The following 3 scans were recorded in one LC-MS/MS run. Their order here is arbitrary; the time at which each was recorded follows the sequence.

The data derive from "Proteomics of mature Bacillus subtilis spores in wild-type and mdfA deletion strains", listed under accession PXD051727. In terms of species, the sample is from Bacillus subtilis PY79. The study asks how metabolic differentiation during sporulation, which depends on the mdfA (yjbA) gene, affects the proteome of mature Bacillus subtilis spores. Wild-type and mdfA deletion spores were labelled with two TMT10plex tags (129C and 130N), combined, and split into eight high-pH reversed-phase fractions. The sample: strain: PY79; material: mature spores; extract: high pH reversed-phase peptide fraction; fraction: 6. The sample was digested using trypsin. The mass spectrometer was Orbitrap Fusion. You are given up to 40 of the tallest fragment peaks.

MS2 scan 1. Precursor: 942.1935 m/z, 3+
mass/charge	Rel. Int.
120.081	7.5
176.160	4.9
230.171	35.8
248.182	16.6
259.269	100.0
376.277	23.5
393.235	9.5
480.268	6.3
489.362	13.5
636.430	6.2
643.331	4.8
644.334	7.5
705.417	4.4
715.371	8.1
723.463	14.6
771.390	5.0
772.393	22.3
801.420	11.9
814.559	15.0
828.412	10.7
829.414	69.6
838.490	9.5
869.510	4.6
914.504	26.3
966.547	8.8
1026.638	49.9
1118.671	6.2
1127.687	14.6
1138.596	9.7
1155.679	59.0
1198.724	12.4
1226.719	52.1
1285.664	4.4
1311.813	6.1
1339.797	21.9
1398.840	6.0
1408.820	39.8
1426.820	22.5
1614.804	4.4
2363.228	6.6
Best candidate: (+229.16)-LK(+229.16)NPDEALSLFGN(+0.98)QDSFLK(+229.16) - probable, 95%
Identified fragments: b6 = 1155.679; b7 = 1226.719; b5 = 1026.638; b9-H2O = 1408.820; tag ion = 230.171; y1 = 376.277; b8 = 1339.797; b3 = 814.559; y4 = 723.463; a6 = 1127.687; y2 = 489.362; a7 = 1198.724; y8 = 1138.596; y5 = 838.490; y6 = 966.547; immonium F = 120.081; y3 = 636.430; a8 = 1311.813; y9²⁺ = 643.331; y9 = 1285.664
Elution time: 95.7 minutes

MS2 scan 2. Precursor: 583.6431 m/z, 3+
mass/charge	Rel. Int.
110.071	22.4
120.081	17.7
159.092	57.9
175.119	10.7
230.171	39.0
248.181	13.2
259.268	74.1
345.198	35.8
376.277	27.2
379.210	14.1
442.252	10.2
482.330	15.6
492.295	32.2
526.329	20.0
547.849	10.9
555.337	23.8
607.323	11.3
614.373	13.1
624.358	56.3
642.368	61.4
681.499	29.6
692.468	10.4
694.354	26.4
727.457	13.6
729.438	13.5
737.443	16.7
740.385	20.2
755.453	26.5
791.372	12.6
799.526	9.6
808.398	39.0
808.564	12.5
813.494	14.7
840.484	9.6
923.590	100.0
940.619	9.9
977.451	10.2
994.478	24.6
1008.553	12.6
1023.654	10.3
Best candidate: (+229.16)-DPLSIWNSDIFGR - confident, 99%
Identified fragments: b4 = 642.368; immonium W = 159.092; b4-H2O = 624.358; tag ion = 230.171; y7 = 808.398; b1 = 345.198; y4 = 492.295; b5 = 755.453; y6 = 694.354; y8 = 994.478; b3 = 555.337; immonium F = 120.081; b5-H2O = 737.443; y3 = 379.210; a5 = 727.457; a4 = 614.373; y7-NH3 = 791.372; y5 = 607.323; y1 = 175.119; y8-NH3 = 977.451; b2 = 442.252
Elution time: 98.9 minutes

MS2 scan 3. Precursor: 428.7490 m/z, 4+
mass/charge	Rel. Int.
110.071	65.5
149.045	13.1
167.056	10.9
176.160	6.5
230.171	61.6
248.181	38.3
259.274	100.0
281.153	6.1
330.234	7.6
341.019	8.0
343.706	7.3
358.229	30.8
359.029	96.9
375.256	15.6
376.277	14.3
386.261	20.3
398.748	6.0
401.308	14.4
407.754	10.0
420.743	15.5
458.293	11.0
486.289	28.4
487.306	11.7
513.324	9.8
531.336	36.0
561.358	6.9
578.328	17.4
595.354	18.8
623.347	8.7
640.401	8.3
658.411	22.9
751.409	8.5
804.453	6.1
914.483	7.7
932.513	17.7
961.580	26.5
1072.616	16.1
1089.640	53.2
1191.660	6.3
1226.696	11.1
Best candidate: (+229.16)-QQHQFRPGQK(+229.16) - confident, 99%
Identified fragments: immonium H = 110.071; tag ion = 230.171; y7 = 1089.640; b1 = 358.229; b2 = 486.289; y6 = 961.580; y4 = 658.411; a3 = 595.354; y7-NH3 = 1072.616; y1 = 376.277; y2-NH3 = 487.306; y8 = 1226.696; a2 = 458.293; b3 = 623.347; b4 = 751.409; y4-H2O = 640.401; a1 = 330.234; y3 = 561.358
Elution time: 18.0 minutes